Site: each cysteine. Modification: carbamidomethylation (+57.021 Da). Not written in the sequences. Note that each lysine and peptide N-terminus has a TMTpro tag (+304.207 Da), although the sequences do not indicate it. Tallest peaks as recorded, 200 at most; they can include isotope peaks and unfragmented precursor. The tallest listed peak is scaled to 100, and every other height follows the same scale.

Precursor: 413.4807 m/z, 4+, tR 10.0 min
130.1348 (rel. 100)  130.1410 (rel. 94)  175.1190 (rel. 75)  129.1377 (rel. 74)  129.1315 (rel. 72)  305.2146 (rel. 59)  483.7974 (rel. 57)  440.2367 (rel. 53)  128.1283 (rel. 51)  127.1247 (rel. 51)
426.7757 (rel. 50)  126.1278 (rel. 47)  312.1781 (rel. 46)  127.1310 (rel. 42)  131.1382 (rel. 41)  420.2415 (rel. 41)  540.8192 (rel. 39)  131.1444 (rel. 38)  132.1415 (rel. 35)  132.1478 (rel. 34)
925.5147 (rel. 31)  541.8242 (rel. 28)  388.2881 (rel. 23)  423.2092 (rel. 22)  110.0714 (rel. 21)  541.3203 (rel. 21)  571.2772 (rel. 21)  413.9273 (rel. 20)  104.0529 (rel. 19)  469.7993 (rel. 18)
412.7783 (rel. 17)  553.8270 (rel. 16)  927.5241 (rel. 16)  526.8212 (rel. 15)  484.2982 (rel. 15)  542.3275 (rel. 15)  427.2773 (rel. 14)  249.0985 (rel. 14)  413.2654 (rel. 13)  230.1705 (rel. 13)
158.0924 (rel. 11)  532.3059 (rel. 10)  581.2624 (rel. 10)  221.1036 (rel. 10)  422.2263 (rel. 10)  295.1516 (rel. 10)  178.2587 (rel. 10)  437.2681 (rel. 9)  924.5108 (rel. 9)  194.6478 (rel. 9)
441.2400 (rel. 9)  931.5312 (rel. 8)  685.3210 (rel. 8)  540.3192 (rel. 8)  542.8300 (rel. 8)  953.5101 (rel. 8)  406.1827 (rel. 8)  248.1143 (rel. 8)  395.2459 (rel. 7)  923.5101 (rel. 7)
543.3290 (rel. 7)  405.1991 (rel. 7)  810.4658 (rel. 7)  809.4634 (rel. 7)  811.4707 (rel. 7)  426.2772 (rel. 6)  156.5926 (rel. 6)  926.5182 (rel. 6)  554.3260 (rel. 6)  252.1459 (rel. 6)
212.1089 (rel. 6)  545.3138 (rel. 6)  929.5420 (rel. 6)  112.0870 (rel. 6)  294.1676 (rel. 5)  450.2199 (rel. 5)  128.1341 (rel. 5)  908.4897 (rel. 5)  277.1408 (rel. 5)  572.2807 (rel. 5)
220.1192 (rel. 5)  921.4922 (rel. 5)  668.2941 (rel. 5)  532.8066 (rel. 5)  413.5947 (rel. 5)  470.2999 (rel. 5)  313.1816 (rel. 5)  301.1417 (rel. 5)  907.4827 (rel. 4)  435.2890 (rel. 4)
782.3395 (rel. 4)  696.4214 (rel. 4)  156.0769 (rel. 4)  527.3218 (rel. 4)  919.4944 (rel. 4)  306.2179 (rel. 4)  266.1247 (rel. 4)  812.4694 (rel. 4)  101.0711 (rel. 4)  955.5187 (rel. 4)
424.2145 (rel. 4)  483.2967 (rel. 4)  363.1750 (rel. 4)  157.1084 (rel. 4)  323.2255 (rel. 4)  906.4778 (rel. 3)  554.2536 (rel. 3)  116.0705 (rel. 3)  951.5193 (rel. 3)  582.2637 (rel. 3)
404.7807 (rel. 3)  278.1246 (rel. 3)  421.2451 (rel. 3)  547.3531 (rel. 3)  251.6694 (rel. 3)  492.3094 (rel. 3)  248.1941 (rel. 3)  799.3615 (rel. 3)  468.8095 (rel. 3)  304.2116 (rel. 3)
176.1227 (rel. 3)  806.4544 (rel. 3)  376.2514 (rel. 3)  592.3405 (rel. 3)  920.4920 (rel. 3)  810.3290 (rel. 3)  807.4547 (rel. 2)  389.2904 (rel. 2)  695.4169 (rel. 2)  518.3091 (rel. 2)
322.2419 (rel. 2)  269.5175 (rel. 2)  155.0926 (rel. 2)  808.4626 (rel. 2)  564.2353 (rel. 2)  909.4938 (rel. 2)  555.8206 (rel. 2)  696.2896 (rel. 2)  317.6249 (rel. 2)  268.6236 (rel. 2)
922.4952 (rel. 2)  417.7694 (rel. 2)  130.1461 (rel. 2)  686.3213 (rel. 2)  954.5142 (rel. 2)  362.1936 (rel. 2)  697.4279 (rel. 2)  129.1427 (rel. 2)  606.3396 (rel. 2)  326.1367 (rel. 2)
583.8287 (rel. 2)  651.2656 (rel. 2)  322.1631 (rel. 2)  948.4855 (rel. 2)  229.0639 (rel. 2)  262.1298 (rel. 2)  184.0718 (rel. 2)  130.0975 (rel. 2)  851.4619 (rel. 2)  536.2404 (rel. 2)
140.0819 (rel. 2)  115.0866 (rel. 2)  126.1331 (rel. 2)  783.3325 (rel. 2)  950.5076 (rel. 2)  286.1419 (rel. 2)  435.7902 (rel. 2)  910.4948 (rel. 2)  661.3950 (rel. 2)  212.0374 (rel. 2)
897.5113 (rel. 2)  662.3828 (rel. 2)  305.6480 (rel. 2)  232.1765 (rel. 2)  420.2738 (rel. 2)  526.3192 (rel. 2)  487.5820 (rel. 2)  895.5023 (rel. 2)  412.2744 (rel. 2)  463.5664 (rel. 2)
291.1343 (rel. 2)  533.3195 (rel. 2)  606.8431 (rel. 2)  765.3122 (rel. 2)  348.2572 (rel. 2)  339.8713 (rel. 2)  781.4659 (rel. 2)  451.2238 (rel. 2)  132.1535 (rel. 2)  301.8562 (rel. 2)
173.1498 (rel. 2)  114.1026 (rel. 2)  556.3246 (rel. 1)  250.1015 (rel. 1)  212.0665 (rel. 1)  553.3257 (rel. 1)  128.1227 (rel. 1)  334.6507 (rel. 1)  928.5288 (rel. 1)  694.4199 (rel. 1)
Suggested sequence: DKNNMQHR
ID confidence: confident, 99%
Close rivals: none in contention
Modifications: only the fixed ones
Elemental formula: C56[13C]14H117N19[15N]4O20S
Calculated monoisotopic mass: 1649.8917 Da
Precursor error: +1.2 ppm
Intensity explained: 67%
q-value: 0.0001
From protein: Heterogeneous nuclear ribonucleoprotein H3 (Hnrnph3, D3Z3N4)
Precursor neutral mass: 1649.894 Da
Fragment ions: 130.1348 -> tag reporter, 130.1410 -> tag reporter, 175.1190 -> y1, 129.1377 -> tag reporter, 129.1315 -> tag reporter, 305.2146 -> cleaved tag, 483.7974 -> b3++, 440.2367 -> y3, 128.1283 -> tag reporter, 127.1247 -> tag reporter, 426.7757 -> b2++, 126.1278 -> tag reporter, 312.1781 -> y2, 127.1310 -> tag reporter, 131.1382 -> tag reporter, 420.2415 -> b1, 540.8192 -> b4++, 131.1444 -> tag reporter, 132.1415 -> tag reporter, 132.1478 -> tag reporter, 423.2092 -> y3-NH3, 110.0714 -> immonium H, 541.3203 -> b4++ M+1, 571.2772 -> y4, 104.0529 -> immonium M, 484.2982 -> b3++ M+1, 427.2773 -> b2++ M+1, 158.0924 -> y1-NH3, 532.3059 -> b4-NH3++, 422.2263 -> y3-H2O, 295.1516 -> y2-NH3, 441.2400 -> y3 M+1, 685.3210 -> y5, 156.5926 -> y2++, 212.1089 -> y3-NH3++, 112.0870 -> immonium R-NH3, 294.1676 -> y2-H2O, 128.1341 -> tag reporter, 572.2807 -> y4 M+1, 668.2941 -> y5-NH3, 532.8066 -> b4-NH3++ M+1, 313.1816 -> y2 M+1, 782.3395 -> y6-NH3, 306.2179 -> cleaved tag M+1, 266.1247 -> int(QH), 101.0711 -> immonium Q, 424.2145 -> y3-NH3 M+1, 157.1084 -> y1-H2O, 554.2536 -> y4-NH3, 421.2451 -> b1 M+1, 547.3531 -> int(KN), 799.3615 -> y6, 176.1227 -> y1 M+1, 417.7694 -> b2-H2O++, 130.1461 -> tag reporter, 686.3213 -> y5 M+1, 129.1427 -> tag reporter, 606.3396 -> b5++, 126.1331 -> tag reporter, 286.1419 -> y4++, 661.3950 -> int(KNN), 606.8431 -> b5++ M+1, 132.1535 -> tag reporter, 128.1227 -> tag reporter, 334.6507 -> y5-NH3++

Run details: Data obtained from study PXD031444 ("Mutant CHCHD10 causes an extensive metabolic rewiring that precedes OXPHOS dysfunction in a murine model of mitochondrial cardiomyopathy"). The sample originates from Mus musculus. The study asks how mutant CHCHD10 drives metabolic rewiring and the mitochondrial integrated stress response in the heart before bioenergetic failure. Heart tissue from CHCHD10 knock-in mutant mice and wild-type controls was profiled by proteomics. enzyme=trypsin. The measurements used Orbitrap Fusion Lumos as the mass spectrometer and HCD for fragmentation.